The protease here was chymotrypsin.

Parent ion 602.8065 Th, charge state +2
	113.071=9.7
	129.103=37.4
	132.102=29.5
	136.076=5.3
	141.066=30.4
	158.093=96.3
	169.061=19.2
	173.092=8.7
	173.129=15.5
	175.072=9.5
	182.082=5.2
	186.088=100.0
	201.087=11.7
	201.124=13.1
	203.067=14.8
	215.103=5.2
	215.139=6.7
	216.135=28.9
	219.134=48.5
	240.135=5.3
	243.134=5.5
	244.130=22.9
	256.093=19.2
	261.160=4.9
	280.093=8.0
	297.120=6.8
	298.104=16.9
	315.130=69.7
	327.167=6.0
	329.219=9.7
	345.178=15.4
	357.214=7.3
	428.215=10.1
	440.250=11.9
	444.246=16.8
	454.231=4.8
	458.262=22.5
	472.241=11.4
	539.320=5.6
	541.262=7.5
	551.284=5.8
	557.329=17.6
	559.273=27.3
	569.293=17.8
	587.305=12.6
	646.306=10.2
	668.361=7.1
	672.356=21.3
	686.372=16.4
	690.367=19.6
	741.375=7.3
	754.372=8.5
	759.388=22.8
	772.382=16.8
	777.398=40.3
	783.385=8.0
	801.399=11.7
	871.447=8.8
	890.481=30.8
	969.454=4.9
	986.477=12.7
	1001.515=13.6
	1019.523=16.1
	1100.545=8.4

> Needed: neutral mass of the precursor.
The expression (m/z − 1.00728) × 2 evaluates to 1203.598 Da.

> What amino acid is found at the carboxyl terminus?
L/I, leucine or isoleucine.

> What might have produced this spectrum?
NAELSKEVDSL
Conf.: confident, 99%
Not ruled out: none

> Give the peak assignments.
y1 132.102; a2 158.093; b2-NH3 169.061; int(AE-CO) 173.092; int(DS-CO) 175.072; b2 186.088; int(AE) 201.087; y2-H2O 201.124; int(DS) 203.067; int(VD) 215.103; int(EL-CO) 215.139; int(SK) 216.135; y2 219.134; int(EL) 243.134; b3-H2O 297.120; b3-NH3 298.104; b3 315.130; int(SKE-H2O) 327.167; int(LSK) 329.219; int(SKE) 345.178; int(KEV) 357.214; b4 428.215; int(SKEV) 444.246; int(ELSK) 458.262; int(KEVD) 472.241; y6-H2O 672.356; y6 690.367; b7-H2O 754.372; y7-H2O 759.388; b7 772.382; y7 777.398; b8 871.447; y8 890.481; b9-NH3 969.454; b9 986.477; y9-H2O 1001.515; y9 1019.523

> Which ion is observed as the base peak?
The peak at m/z 186.088 is assigned to b2, which represents the first 2 residues (NA), charge 1+.

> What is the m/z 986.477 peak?
The peak at m/z 986.477 belongs to b9, i.e. the first 9 residues (NAELSKEVD), charge 1+.

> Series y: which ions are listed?
y1, y2, y6, y7, y8 and y9.

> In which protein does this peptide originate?
C3H1-type domain-containing protein (CELE_Y53G8AR.9, Q9N3F7), residues 253 to 263.